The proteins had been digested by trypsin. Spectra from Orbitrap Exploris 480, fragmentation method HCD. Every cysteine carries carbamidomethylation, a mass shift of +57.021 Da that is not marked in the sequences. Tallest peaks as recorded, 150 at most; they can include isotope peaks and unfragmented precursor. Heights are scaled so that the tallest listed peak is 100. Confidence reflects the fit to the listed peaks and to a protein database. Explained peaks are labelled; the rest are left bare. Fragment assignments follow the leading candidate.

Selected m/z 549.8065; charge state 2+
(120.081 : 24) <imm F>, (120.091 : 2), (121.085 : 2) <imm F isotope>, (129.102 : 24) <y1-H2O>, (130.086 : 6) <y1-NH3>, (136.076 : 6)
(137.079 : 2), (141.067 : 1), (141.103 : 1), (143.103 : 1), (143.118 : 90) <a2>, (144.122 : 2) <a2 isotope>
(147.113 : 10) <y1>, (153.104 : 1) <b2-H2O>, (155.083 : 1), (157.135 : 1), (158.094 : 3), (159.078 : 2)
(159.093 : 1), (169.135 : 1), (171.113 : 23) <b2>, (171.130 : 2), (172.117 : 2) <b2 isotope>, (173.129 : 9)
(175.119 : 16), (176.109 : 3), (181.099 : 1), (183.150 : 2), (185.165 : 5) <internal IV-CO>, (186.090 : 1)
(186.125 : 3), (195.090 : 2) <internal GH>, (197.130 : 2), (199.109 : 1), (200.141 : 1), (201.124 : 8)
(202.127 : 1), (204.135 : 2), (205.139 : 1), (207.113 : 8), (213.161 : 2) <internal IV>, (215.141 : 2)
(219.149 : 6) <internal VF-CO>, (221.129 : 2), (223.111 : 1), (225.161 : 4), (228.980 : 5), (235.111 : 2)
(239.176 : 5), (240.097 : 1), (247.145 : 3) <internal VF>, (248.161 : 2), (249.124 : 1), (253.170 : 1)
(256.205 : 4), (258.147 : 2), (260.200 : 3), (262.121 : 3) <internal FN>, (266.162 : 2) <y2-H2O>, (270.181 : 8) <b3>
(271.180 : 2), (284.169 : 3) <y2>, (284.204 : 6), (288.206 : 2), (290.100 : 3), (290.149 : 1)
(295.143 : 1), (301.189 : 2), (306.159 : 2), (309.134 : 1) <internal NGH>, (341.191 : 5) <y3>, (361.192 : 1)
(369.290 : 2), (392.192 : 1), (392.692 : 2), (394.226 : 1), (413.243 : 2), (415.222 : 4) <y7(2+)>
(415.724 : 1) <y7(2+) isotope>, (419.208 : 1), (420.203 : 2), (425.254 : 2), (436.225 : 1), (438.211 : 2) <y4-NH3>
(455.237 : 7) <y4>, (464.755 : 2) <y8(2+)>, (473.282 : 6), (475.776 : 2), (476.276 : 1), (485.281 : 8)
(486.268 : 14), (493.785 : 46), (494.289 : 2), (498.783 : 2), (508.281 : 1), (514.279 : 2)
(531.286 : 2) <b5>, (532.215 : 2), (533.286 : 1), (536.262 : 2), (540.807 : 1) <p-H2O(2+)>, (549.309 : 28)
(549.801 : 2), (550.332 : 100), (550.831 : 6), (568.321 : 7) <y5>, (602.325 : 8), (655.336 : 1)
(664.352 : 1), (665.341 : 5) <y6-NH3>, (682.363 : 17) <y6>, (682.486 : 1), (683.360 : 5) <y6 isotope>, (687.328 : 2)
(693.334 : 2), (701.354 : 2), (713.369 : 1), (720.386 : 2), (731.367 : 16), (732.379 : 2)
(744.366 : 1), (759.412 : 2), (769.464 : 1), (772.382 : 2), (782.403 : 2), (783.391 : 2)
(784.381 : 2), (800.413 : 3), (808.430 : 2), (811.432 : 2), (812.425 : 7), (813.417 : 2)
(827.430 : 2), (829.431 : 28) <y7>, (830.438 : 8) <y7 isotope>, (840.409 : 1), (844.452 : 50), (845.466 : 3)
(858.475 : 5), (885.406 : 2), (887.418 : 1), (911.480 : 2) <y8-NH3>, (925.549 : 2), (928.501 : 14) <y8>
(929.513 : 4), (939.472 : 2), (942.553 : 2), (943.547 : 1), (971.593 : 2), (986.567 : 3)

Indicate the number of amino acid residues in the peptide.
10 amino acid residues.

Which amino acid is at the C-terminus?
Lysine [K].

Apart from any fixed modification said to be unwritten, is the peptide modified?
No modification to report.

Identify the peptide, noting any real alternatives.
1. GIVFNINGHK	99%

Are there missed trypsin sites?
None.

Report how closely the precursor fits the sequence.
Taking 549.8064 as the calculated m/z, the error equals +0.2 ppm.